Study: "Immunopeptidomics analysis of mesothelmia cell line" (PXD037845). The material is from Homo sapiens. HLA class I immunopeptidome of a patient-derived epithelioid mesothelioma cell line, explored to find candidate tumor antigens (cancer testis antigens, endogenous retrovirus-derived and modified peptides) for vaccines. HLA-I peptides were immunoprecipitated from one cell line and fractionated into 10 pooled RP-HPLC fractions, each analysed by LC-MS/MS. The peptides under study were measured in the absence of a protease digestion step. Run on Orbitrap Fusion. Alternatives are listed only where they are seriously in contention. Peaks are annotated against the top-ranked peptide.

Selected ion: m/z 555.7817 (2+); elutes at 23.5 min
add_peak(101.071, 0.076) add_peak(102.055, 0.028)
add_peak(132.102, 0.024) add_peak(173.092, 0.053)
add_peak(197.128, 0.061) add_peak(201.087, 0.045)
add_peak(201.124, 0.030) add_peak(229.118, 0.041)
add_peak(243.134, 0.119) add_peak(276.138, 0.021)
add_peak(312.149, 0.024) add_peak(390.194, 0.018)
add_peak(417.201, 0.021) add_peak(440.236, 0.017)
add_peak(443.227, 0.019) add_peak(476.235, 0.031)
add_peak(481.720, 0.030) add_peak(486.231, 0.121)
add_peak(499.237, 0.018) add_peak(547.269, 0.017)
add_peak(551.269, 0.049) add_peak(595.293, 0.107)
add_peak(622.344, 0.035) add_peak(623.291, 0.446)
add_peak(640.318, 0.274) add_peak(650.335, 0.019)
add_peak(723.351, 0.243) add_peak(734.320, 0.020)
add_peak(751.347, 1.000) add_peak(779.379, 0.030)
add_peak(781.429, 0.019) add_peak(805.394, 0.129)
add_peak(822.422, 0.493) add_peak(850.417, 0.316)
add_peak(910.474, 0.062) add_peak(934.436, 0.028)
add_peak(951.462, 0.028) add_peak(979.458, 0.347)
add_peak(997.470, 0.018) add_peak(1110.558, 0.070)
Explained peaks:
mz,ion
132.102,y1 +I
781.429,y6
910.474,y7 +E
201.087,b2 +AE
486.231,b4 +ER
623.291,b5 +H
312.149,b5 2+
751.347,b6 +Q
850.417,b7 +V
979.458,b8 +E
243.134,y2-H2O
734.320,b6-NH3
417.201,b7-NH3 2+
481.720,b8-NH3 2+
173.092,a2
595.293,a5
723.351,a6
822.422,a7
951.462,a8
547.269,parent-NH3 2+
1110.558,parent
201.124,int VE-CO
229.118,int VE
551.269,int ERHQ
101.071,imm Q
102.055,imm E
Proposed peptide: AEERHQVEI
P(correct): 99%
Next best: n/a
Molecular formula: C46H75N15O17
Theoretical neutral mass: 1109.5465 Da
Mass error: +2.1 ppm
Bonds covered: 7 of 8
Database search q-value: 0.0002
Organism: Homo sapiens
Residues the ladder does not order: A1-E2